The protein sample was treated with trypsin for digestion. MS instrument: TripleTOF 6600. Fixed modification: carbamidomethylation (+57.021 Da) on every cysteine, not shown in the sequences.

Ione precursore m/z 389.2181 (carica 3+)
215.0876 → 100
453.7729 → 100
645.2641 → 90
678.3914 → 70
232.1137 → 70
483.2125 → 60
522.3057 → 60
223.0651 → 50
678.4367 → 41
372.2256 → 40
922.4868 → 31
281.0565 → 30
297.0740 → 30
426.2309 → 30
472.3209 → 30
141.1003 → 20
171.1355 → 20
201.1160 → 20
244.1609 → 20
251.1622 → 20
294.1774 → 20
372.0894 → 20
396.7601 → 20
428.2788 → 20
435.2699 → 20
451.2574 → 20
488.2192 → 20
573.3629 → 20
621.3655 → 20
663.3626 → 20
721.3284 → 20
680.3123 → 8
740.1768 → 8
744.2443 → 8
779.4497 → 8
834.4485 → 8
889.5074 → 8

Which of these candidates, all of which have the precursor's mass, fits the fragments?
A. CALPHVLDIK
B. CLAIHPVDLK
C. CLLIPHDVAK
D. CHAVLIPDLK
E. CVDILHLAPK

E
Matches among the b and y ions: 0 for A, 0 for B, 1 for C, 0 for D and 7 for E.

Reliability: very likely, 90%
Annotation: 232.1137 = a2, 244.1609 = y2, 426.2309 = b7++, 428.2788 = y4, 435.2699 = internal LHLA, 453.7729 = y8++, 488.2192 = b4, 678.4367 = y6, 889.5074 = y8-NH3, 922.4868 = b8